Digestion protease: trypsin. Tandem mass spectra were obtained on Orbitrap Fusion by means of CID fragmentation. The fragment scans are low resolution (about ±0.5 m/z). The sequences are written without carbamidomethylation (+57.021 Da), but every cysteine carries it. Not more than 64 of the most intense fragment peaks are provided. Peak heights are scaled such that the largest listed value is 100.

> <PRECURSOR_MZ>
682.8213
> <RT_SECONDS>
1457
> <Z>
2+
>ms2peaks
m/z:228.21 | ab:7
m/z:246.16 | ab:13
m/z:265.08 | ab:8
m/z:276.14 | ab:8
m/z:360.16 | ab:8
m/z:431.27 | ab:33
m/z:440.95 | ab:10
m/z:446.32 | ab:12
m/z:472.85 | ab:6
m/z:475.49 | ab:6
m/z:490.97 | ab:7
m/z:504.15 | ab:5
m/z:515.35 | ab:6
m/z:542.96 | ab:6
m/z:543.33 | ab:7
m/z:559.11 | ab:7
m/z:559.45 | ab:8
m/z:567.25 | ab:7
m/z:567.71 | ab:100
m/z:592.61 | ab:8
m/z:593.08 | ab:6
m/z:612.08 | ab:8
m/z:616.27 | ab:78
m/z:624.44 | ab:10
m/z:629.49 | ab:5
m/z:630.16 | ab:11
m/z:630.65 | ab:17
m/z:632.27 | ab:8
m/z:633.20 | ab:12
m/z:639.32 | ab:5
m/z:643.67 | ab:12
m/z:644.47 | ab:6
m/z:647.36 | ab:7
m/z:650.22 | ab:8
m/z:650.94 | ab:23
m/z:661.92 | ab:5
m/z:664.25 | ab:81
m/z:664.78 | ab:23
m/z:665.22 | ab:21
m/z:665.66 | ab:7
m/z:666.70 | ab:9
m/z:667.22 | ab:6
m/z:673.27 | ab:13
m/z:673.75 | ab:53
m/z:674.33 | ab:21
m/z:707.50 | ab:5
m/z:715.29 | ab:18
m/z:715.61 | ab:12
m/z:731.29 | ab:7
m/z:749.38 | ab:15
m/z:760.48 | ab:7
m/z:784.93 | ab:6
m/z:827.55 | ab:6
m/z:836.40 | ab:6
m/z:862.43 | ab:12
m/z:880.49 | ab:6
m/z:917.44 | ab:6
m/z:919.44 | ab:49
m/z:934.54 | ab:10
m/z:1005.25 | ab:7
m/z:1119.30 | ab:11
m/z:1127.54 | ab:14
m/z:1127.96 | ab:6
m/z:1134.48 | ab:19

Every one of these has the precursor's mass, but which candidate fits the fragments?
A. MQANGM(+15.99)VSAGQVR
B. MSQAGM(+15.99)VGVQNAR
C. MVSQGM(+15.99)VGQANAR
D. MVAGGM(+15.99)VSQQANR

C, that is, MVSQGM(+15.99)VGQANAR.

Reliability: 99%
Annotation: 228.21 -> y2-18 | 246.16 -> y2 | 360.16 -> y3 | 431.27 -> y4 | 446.32 -> b4 | 567.71 -> y11^2 | 616.27 -> y6 | 632.27 -> b6-18 | 633.20 -> b6-17 | 650.22 -> b6 | 673.75 -> parent-18^2 | 715.29 -> y7 | 731.29 -> b7-18 | 749.38 -> b7 | 862.43 -> y8 | 917.44 -> b9-17 | 919.44 -> y9 | 934.54 -> b9 | 1134.48 -> y11